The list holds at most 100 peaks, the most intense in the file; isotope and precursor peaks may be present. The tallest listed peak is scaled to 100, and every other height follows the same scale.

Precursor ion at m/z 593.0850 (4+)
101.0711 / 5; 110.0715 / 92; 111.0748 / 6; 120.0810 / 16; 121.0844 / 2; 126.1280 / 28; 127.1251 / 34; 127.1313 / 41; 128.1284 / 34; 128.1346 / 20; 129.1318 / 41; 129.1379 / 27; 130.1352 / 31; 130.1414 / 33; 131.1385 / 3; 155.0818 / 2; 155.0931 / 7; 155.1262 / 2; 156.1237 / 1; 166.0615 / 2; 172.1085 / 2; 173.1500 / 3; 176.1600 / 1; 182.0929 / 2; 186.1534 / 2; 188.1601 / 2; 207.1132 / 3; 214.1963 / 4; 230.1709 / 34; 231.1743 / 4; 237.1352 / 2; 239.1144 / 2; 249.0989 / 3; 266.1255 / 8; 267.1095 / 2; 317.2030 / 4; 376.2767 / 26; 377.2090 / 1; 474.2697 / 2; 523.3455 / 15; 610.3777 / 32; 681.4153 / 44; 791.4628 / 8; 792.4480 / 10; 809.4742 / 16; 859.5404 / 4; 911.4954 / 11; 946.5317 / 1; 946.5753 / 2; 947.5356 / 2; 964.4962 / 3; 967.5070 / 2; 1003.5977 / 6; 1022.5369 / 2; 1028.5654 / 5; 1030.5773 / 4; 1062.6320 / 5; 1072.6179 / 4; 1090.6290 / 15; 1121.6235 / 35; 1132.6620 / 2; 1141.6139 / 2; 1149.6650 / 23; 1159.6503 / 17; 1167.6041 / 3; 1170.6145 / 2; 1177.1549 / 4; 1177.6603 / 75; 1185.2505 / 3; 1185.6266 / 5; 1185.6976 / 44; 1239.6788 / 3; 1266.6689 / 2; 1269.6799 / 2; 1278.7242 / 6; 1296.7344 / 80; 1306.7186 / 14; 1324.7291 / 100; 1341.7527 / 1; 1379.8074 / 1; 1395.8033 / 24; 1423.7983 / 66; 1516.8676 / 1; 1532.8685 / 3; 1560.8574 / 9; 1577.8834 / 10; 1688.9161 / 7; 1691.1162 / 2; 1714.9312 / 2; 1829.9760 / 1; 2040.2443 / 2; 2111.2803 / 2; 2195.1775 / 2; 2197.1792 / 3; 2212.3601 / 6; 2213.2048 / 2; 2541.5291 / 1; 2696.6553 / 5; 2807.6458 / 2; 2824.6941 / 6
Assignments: 376.2767 = y1 +K[TMT6plex] | 523.3455 = y2 +F | 610.3777 = y3 +S | 681.4153 = y4 +A | 809.4742 = y5 +Q | 946.5317 = y6 +H | 317.2030 = b1 +[TMT6plex]-S | 859.5404 = b4 +ANK[TMT6plex] | 946.5753 = b5 +S | 1003.5977 = b6 +G | 1090.6290 = b7 +S | 1177.6603 = b8 +S | 1324.7291 = b9 +F | 1423.7983 = b10 +V | 1560.8574 = b11 +H | 1688.9161 = b12 +Q | 791.4628 = y5-18 | 792.4480 = y5-17 | 1072.6179 = b7-18 | 1159.6503 = b8-18 | 1306.7186 = b9-18 | 1062.6320 = a7 | 1149.6650 = a8 | 1296.7344 = a9 | 1395.8033 = a10 | 1532.8685 = a11 | 237.1352 = int(VH) | 266.1255 = int(HQ) | 101.0711 = imm(Q) | 110.0715 = imm(H) | 120.0810 = imm(F) | 230.1709 = tag ion | 126.1280 = reporter | 127.1251 = reporter | 127.1313 = reporter | 128.1284 = reporter | 128.1346 = reporter | 129.1318 = reporter | 129.1379 = reporter | 130.1352 = reporter | 130.1414 = reporter | 131.1385 = reporter | 111.0748 = imm(H) M+1 | 121.0844 = imm(F) M+1 | 231.1743 = tag ion M+1
Putative peptide: [TMT6plex]-SANK[TMT6plex]SGSSFVHQASFK[TMT6plex] (confident, 99%)
Modifications: a TMT 6/10/11-plex tag on the N-terminus, a TMT 6/10/11-plex tag on K4 and a TMT 6/10/11-plex tag on K16; Error: +0.0 ppm; Share of listed intensity explained: 82%; Bond coverage: 13 of 15; Precursor neutral mass: 2368.311 Da

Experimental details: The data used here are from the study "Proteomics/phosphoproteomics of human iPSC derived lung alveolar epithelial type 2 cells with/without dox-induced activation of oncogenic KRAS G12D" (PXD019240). The sample originates from Homo sapiens. Protease: trypsin. What were the spectra measured on? Q Exactive HF-X. Charge deconvolution was applied to those fragments whose charge was readable.